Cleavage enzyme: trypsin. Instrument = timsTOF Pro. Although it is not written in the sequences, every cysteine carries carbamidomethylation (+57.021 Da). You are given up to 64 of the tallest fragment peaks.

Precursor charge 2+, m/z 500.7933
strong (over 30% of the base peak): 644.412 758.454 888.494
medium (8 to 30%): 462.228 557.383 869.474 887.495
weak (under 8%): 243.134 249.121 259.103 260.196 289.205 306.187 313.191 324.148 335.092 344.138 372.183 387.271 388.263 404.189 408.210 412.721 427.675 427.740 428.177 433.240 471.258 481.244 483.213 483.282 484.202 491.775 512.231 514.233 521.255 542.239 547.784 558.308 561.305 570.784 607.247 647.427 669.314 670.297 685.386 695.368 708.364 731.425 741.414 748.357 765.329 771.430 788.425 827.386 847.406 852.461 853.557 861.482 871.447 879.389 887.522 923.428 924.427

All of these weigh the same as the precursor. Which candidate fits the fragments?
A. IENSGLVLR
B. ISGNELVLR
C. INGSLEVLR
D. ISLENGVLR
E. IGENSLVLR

Candidate A. Matches (b and y ions) = 6 for A, 3 for B, 3 for C, 2 for D and 2 for E.

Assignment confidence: 99%
Interpreted peaks:
387.271	y3
557.383	y5
644.412	y6
758.454	y7
887.495	y8
243.134	b2
741.414	y7-NH3
869.474	y8-H2O
483.213	b5-H2O
484.202	b5-NH3
695.368	b7-H2O
259.103	internal NSG